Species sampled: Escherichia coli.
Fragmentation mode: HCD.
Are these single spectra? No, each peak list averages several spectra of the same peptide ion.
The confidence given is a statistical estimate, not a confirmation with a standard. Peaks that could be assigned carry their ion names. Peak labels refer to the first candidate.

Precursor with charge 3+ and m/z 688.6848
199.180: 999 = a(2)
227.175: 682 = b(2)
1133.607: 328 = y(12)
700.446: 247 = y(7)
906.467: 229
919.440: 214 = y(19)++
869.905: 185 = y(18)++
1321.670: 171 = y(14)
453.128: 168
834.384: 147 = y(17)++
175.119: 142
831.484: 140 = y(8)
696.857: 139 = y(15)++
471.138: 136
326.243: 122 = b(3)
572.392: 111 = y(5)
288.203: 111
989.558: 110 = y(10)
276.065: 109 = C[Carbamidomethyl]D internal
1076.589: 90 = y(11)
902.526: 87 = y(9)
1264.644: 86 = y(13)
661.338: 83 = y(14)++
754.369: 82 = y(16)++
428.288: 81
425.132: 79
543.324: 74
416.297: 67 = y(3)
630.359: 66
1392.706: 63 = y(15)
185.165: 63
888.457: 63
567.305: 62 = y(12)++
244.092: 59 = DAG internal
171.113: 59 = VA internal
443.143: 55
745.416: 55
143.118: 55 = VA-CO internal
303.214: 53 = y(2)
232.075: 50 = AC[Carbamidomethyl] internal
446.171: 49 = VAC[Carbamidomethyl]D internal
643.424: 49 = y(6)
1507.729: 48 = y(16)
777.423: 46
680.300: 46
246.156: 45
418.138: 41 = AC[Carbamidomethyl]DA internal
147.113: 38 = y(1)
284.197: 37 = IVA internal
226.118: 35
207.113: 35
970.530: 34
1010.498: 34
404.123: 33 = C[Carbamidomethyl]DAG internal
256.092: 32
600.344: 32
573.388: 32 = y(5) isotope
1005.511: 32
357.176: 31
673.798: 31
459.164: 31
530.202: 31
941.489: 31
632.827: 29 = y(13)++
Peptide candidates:
* IIVAC[Carbamidomethyl]DAGMGSSAMGAGVLRK, 99%
PTMs: carbamidomethylation on C5 | Matched intensity: 73% | Bonds covered: 18 of 20 | Species: Escherichia coli | Order not fixed by the main ion series: G17-V18